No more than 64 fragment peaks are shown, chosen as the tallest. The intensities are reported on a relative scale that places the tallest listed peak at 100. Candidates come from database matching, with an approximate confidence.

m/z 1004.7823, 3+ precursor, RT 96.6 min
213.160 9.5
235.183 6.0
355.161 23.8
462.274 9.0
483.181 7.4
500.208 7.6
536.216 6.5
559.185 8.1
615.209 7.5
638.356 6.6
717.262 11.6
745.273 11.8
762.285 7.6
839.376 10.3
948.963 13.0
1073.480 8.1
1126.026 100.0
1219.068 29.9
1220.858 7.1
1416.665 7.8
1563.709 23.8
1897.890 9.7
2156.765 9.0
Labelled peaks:
int PEQ 355.161
b_5-NH3 559.185
b_6-NH3 745.273
b_6 762.285
y_7 839.376
y_16²⁺ 948.963
y_9 1073.480
y_19²⁺ 1126.026
y_20²⁺ 1219.068
y_12 1416.665
y_13 1563.709
Interpretation: TNDNMWPEQPHVFTLEYAYEEAEAK
Chance of being right: 90%
PTMs: none | Chemical formula: C135H190N32O45S | Matched intensity: 71% | Cleavages seen: 7 of 24 | Source protein: Glutamate synthase [NADPH] small chain (gltB, O34399) | Protein's organism: Bacillus subtilis | Residues whose order the peaks leave open: T1-M5, P7-Q9, P10-V12, T14-E16, Y17-A18, Y19-K25

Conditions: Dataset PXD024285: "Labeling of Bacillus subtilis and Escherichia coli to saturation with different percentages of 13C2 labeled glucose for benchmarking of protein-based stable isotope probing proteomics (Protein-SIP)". The study's record names Escherichia coli and Bacillus subtilis subsp. subtilis 6051-HGW. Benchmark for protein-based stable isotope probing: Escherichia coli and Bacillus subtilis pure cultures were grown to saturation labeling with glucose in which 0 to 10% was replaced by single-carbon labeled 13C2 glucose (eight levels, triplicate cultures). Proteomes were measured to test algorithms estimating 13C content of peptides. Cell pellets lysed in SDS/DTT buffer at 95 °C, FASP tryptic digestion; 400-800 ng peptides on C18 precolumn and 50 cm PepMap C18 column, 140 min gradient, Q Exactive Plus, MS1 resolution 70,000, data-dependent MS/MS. Sample details: strain: ATCC 6051; material: cells; medium: Bacillus minimal medium with glucose; treatment: glucose-2-13C labeling; dose: 0% 13C2 glucose (natural abundance). Enzyme used for proteolysis: trypsin. Run on Q Exactive Plus, fragmented with HCD.